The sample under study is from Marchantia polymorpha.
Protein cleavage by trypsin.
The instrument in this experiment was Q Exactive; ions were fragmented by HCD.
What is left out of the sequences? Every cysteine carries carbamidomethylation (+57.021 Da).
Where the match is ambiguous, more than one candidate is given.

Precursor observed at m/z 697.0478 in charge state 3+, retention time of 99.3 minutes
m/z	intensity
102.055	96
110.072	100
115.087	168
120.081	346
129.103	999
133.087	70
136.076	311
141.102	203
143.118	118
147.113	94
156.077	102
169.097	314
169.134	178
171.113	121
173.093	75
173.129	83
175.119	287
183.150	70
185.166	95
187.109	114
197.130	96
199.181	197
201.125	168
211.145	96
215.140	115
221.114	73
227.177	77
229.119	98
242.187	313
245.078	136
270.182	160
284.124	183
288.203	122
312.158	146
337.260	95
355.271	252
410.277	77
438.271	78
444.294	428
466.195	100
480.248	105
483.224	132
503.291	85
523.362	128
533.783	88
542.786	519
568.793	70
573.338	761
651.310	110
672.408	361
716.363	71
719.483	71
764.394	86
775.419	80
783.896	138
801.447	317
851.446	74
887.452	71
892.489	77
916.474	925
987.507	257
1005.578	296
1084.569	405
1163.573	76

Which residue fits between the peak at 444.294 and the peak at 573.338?
A residue mass of 129.043, that of glutamate (E), matches the observed gap of 129.044.

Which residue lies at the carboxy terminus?
Arginine [R].

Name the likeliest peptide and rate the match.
{"LKLPAPVDGNPADEVEGVIR": "near certain"}

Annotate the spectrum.
m/z 102.06: E immonium
m/z 141.10: int. PA-CO
m/z 169.10: int. PA
m/z 169.13: b3-H2O 2+
m/z 175.12: y1
m/z 183.15: int. LP-CO
m/z 197.13: int. PV
m/z 201.13: int. EV-CO
m/z 211.15: int. LP
m/z 229.12: int. EV
m/z 242.19: b2
m/z 245.08: int. DE
m/z 270.18: int. GVI
m/z 284.12: int. PAD
m/z 288.20: y2
m/z 312.16: int. PVD
m/z 337.26: b3-H2O
m/z 355.27: b3
m/z 410.28: int. KLPA
m/z 444.29: y4
m/z 480.25: int. PAPVD
m/z 483.22: int. PVDGN
m/z 503.29: b10 2+
m/z 523.36: b5
m/z 533.78: y10-H2O 2+
m/z 542.79: y10 2+
m/z 573.34: y5
m/z 672.41: y6
m/z 719.48: b7
m/z 783.90: y15 2+
m/z 801.45: y7
m/z 916.47: y8
m/z 987.51: y9
m/z 1005.58: b10
m/z 1084.57: y10

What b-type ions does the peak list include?
b2, b3, b5, b7 and b10.

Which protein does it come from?
GS catalytic domain-containing protein (Mp_5g24520, A0AAF6BLV0), residues 790 to 809; it is shared, with other genes numbering 1.

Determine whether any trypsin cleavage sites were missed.
Yes, 1: after K2.

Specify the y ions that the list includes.
y1, y2, y4, y5, y6, y7, y8, y9, y10 and y15.